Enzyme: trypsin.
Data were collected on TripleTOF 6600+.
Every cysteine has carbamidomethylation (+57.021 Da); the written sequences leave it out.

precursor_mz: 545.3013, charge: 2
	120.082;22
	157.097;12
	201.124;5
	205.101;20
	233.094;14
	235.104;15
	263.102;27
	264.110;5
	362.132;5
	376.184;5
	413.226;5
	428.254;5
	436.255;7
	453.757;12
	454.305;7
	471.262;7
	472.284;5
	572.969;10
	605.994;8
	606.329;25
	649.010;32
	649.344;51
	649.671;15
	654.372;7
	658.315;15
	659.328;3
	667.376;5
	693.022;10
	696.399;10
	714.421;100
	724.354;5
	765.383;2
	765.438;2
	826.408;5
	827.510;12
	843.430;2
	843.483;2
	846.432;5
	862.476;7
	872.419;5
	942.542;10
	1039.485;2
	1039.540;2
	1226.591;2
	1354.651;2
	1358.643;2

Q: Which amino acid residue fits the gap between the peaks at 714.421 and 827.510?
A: Gap: 113.089 | Match: leucine or isoleucine (L/I) | Residue mass: 113.084

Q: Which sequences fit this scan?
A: FDIPYPLPK
Certainty: 0.99

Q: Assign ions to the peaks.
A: y(4) (454.31) | y(6) (714.42) | y(7) (827.51) | y(8) (942.54) | b(2) (263.10) | b(3) (376.18) | b(7) (846.43) | a(2) (235.10) | int(IPYP) (471.26) | imm F (120.08)

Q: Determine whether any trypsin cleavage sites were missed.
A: The peptide contains none.

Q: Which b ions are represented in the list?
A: b2, b3 and b7.

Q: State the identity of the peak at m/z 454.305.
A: m/z 454.305 corresponds to y(4), i.e. the last 4 residues (PLPK), charge 1+.

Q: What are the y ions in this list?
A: y4, y6, y7 and y8.